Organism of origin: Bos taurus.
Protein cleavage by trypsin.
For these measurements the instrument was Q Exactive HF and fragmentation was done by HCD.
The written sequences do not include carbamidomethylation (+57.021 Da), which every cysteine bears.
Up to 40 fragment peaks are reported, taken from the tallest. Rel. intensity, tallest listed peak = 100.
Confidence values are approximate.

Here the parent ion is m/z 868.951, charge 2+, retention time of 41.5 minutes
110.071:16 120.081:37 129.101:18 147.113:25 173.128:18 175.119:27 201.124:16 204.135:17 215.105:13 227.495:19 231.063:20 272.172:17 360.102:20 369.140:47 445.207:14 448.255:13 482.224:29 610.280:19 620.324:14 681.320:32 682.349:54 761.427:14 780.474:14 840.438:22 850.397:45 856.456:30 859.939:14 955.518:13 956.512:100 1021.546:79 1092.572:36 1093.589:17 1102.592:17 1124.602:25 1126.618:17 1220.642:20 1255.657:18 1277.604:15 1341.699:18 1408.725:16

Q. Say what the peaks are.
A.
175.119  y1 +R
761.427  y6
1021.546  y8 +PY
1092.572  y9 +A
1220.642  y10 +Q
1408.725  y12 +ST
201.124  b2 +TV
173.128  a2
859.939  precursor-H2O(2+)
445.207  int QSTQ
120.081  imm. F

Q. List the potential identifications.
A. TVQSTQAPYPTQLFR
Confidence: confident